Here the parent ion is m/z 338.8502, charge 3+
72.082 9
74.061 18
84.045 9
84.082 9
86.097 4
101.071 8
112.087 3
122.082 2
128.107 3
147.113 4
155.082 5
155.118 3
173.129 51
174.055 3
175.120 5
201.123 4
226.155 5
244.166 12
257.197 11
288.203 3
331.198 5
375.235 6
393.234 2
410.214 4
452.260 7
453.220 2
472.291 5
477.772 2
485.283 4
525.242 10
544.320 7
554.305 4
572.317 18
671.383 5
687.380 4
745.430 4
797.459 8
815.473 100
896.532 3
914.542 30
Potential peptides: {"EAARDPSLR": 0.90}
Chemical formula: C41H71N15O15 | Calculated monoisotopic mass: 1013.5254 Da | Bond coverage: 4 of 8 | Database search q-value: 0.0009 | Source protein: Protein FAM27A/B/C (FAM27B, Q5VT28) | Protein's organism: Homo sapiens | Precursor neutral mass: 1013.529 Da | Order taken from the database: E1-D5
Fragment ions: 525.24 b5-18, 84.05 Imm-E-18, 375.24 y3, 472.29 y4, 175.12 y1, 410.21 b4-18, 86.10 Imm-L/I, 288.20 y2, 112.09 Imm-R-17

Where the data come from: Organism of origin: Homo sapiens. Conditions of this sample: extract: MHC class I immunoprecipitated peptides. No digest: the peptides were measured without adding a protease. Mass spectrometer used: orbitrap.